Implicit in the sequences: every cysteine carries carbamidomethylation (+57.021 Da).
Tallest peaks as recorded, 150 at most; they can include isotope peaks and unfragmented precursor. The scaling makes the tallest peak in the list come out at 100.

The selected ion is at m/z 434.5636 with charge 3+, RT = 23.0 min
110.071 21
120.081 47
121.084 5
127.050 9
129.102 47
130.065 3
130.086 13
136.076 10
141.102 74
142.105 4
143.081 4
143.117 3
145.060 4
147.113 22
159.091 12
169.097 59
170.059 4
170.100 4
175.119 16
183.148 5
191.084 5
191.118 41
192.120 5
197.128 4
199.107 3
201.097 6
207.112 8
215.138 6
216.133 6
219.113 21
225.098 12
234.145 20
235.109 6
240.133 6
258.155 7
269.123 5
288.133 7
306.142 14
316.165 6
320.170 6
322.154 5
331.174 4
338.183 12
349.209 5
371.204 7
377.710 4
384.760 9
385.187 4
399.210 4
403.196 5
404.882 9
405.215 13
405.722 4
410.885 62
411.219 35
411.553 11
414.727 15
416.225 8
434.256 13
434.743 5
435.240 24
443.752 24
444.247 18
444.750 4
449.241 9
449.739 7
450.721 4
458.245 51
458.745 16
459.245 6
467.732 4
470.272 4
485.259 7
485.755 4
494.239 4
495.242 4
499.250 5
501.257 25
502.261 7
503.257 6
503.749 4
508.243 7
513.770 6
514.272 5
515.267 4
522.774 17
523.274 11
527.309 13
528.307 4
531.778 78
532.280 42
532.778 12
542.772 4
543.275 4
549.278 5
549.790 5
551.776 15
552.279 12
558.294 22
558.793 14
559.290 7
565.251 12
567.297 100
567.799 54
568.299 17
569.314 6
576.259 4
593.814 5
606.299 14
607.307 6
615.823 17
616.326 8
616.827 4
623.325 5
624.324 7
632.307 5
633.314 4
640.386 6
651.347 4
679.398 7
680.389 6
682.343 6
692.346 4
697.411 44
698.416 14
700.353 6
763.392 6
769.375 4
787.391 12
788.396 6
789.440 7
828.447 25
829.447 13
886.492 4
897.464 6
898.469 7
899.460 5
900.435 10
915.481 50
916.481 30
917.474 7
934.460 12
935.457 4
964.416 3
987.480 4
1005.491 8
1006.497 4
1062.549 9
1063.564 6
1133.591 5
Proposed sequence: APAFSMGIRHSK [firm]
Chemical formula: C57H92N18O15S | Precursor mass error: -1.6 ppm | Matched intensity: 68% | Order taken from the database: none
Marked peaks: imm H at 110.07; imm F at 120.08; imm F iso1 at 121.08; y1-H2O at 129.10; y1-NH3 at 130.09; a2 at 141.10; a2 iso1 at 142.11; y1 at 147.11; b2 at 169.10; b2 iso1 at 170.10; int AF-CO at 191.12; int AF-CO iso1 at 192.12; int FS-CO at 207.11; y2-H2O at 216.13; int AF at 219.11; int HS at 225.10; y2 at 234.15; int FS at 235.11; b3 at 240.13; int AFS-H2O at 288.13; int AFS at 306.14; int PAF at 316.17; y6++ at 349.21; y3 at 371.20; int PAFS at 403.20; y7-H2O++ at 405.72; y11+++ at 410.89; y11+++ iso1 at 411.22; y11+++ iso2 at 411.55; y7++ at 414.73; y8-H2O++ at 449.24; y8-H2O++ iso1 at 449.74; y8++ at 458.25; y8++ iso1 at 458.75; y8++ iso2 at 459.25; y9-H2O++ at 522.77; y9-H2O++ iso1 at 523.27; y4 at 527.31; y9++ at 531.78; y9++ iso1 at 532.28; y9++ iso2 at 532.78; y10-H2O++ at 558.29; y10-H2O++ iso1 at 558.79; y10-H2O++ iso2 at 559.29; y10++ at 567.30; y10++ iso1 at 567.80; y10++ iso2 at 568.30; y11++ at 615.82; y11++ iso1 at 616.33; y11++ iso2 at 616.83; y5 at 640.39; parent++ at 651.35; y6-H2O at 679.40; y6-NH3 at 680.39; y6 at 697.41; y6 iso1 at 698.42; y7 at 828.45; y7 iso1 at 829.45; y8-H2O at 897.46; y8 at 915.48; y8 iso1 at 916.48; y9 at 1062.55; y10 at 1133.59

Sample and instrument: Sample conditions: run type: standard. Fragmentation used: HCD. These are synthetic peptides, not a digest.